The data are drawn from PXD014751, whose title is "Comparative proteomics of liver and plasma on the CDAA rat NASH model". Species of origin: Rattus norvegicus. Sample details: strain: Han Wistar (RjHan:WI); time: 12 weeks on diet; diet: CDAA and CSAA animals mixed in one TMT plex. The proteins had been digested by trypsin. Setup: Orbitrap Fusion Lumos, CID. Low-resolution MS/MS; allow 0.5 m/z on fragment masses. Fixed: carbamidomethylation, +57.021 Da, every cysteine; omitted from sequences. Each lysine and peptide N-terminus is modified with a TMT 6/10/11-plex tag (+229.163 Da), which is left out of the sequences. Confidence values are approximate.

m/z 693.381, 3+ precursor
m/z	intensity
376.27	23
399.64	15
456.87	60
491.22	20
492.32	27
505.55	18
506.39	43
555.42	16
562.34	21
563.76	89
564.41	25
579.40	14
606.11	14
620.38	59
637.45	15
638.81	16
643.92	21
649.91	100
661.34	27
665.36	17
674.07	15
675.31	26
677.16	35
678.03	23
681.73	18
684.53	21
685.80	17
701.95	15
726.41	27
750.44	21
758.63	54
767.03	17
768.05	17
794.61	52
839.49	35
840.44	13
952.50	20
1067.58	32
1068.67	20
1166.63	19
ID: FGVQHNVDIIFASFVR [99%]
PTMs: only the fixed ones
Formula: C95[13C]4H149N24[15N]O24
Calculated mass: 2077.1312 Da
Share of listed intensity explained: 48%
Bonds covered: 8 of 15
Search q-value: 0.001
Measured neutral mass: 2077.121 Da
Peaks accounted for:
mz,ion
563.76,b8++
456.87,b6++
620.38,b9++
506.39,b7++
839.49,y7+
677.16,b10++
1067.58,y9+
726.41,y6+
661.34,b4+
750.44,b11++
952.50,y8+ or b15++
1068.67,y9+ iso1
491.22,y4-NH3+
1166.63,y10+
399.64,b5++
579.40,y5+
840.44,y7+ iso1